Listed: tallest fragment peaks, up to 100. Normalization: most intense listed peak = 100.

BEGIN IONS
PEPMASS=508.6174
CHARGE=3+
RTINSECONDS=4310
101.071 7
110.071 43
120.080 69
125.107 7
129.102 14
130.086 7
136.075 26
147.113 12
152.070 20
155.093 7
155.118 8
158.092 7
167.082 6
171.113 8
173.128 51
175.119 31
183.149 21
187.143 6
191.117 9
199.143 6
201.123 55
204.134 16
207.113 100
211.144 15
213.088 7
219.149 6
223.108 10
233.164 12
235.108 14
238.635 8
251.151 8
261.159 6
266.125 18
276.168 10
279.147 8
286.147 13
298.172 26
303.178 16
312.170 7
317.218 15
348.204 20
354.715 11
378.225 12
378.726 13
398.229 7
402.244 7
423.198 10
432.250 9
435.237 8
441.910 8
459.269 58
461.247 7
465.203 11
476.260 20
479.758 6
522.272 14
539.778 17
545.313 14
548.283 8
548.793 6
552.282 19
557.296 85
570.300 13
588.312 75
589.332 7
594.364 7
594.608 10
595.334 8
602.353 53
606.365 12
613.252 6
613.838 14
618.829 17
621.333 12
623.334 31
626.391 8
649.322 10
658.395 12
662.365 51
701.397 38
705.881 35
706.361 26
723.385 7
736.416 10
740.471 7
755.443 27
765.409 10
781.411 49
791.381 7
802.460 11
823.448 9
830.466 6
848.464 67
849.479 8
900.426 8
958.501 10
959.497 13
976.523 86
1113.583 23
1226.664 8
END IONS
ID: LSPLHQFLEGVQR
P(correct): 99%
Modified residues: none
Calculated monoisotopic mass: 1522.8256 Da
Matched intensity: 55%
Bonds covered: 12 of 12
Protein: Uncharacterized protein (TGME49_235420, S8GE84)
Residues: 1880-1892
Organism: Toxoplasma gondii
Measured neutral mass: 1522.830 Da
Fragment ions: 101.071 -> imm. Q, 110.071 -> imm. H, 120.080 -> imm. F, 158.092 -> y1-NH3+, 173.128 -> a2+, 175.119 -> y1+, 183.149 -> internal PL-CO, 201.123 -> b2+, 211.144 -> internal PL, 233.164 -> internal FL-CO, 251.151 -> internal LH, 261.159 -> internal FL, 266.125 -> internal HQ, 303.178 -> y2+, 348.204 -> internal PLH, 402.244 -> y3+, 435.237 -> internal SPLH, 441.910 -> y11+++, 459.269 -> y4+, 476.260 -> internal PLHQ, 479.758 -> y8-H2O++, 548.283 -> y9-H2O++, 557.296 -> y9++, 570.300 -> y5-H2O+, 588.312 -> y5+, 613.838 -> y10++, 623.334 -> internal PLHQF, 662.365 -> y11++, 701.397 -> y6+, 705.881 -> y12++, 736.416 -> internal PLHQFL, 823.448 -> b7+, 848.464 -> y7+, 959.497 -> y8-NH3+, 976.523 -> y8+, 1113.583 -> y9+, 1226.664 -> y10+
Likely interfering peptide: VDHAVVISGWGWAK/3 at m/z 508.94, with 147.113 -> y1+, 423.198 -> b4+, 522.272 -> b5+, 621.333 -> b6+, 791.381 -> y7+

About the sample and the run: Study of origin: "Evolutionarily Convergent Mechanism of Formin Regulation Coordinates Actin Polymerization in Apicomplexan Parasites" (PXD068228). Organism: Toxoplasma gondii ME49. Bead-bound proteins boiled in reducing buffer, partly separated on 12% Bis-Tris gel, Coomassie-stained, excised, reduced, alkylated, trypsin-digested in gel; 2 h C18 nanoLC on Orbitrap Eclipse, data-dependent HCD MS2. Experimental condition: strain: ME49; extract: in-gel tryptic digest. Proteins were proteolysed with trypsin. These spectra were measured on Orbitrap Eclipse.